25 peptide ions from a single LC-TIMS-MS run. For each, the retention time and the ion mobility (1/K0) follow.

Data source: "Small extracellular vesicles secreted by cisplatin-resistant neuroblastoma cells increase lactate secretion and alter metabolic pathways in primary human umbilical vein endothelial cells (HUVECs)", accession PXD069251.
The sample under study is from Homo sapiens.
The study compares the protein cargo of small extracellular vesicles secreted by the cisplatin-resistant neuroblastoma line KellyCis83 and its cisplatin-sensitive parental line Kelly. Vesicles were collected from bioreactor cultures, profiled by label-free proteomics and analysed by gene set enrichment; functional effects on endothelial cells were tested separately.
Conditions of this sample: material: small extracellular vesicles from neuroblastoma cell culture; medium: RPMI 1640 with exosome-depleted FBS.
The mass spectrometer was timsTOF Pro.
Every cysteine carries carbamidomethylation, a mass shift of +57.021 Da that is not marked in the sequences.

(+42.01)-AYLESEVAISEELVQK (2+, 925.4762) RT 48.3 min; 1/K0 = 1.221
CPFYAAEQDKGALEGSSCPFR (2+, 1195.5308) RT 30.1 min; 1/K0 = 1.267
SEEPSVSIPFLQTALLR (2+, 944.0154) RT 55.3 min; 1/K0 = 1.139
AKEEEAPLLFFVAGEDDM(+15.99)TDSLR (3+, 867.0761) RT 48.7 min; 1/K0 = 0.956
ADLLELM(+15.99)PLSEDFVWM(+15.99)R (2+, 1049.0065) RT 55.6 min; 1/K0 = 1.208
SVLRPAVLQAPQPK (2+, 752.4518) RT 23.7 min; 1/K0 = 1.046
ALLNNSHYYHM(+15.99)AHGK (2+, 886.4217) RT 10.1 min; 1/K0 = 1.126
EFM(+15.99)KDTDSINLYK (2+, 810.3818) RT 22.5 min; 1/K0 = 1.068
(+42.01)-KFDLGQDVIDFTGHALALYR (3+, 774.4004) RT 58.4 min; 1/K0 = 0.996
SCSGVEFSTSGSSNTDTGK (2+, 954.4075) RT 20.6 min; 1/K0 = 1.103
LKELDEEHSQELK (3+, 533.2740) RT 12.8 min; 1/K0 = 0.845
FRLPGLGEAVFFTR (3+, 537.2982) RT 47.6 min; 1/K0 = 0.826
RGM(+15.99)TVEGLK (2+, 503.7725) RT 9.6 min; 1/K0 = 0.839
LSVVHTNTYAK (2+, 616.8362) RT 13.0 min; 1/K0 = 0.955
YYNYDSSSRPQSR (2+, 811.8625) RT 10.8 min; 1/K0 = 1.045
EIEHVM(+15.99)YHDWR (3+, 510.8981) RT 16.6 min; 1/K0 = 0.808
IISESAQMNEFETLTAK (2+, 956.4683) RT 37.5 min; 1/K0 = 1.172
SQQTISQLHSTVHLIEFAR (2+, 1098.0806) RT 33.2 min; 1/K0 = 1.291
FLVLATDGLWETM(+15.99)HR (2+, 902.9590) RT 42.4 min; 1/K0 = 1.207
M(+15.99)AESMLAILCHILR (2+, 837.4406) RT 55.3 min; 1/K0 = 1.142
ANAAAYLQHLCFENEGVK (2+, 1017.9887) RT 35.1 min; 1/K0 = 1.226
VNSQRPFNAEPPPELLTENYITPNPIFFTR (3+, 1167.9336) RT 52.3 min; 1/K0 = 1.091
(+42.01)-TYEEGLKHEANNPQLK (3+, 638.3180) RT 18.6 min; 1/K0 = 0.888
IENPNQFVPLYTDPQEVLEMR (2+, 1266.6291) RT 52.0 min; 1/K0 = 1.305
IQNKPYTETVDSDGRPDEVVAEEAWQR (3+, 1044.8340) RT 28.8 min; 1/K0 = 1.045